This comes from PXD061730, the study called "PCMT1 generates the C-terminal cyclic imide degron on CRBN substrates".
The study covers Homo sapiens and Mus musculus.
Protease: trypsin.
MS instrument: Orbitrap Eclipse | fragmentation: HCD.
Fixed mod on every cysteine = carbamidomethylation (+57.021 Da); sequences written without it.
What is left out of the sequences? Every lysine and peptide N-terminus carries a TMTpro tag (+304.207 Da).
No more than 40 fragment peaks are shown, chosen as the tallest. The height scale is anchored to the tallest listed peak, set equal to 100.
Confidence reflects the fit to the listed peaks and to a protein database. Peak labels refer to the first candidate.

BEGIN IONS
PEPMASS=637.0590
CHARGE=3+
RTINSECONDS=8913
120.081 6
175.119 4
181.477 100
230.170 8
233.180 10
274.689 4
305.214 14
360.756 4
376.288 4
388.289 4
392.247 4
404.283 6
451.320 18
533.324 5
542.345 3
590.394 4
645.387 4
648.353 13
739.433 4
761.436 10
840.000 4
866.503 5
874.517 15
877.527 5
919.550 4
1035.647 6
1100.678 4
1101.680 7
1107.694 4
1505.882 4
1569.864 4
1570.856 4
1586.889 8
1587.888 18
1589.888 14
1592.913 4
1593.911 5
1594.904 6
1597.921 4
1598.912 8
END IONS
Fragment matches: 451.320 y1+ | 360.756 y3++ | 1035.647 y6+ | 1505.882 y10+ | 404.283 b1+ | 533.324 b2+ | 648.353 b3+ | 761.436 b4+ | 874.517 b5+ | 590.394 y2-NH3+ | 919.550 y5-NH3+ | 376.288 a1+ | 305.214 tag ion
Candidate: VEDLIVSELRK (prob. 99%)
Formula: C73[13C]14H151N17[15N]4O25
Theoretical neutral mass: 1908.1541 Da
Precursor mass error: +0.6 ppm
Bonds covered: 7 of 10
Species: Mus musculus
Neutral mass: 1908.155 Da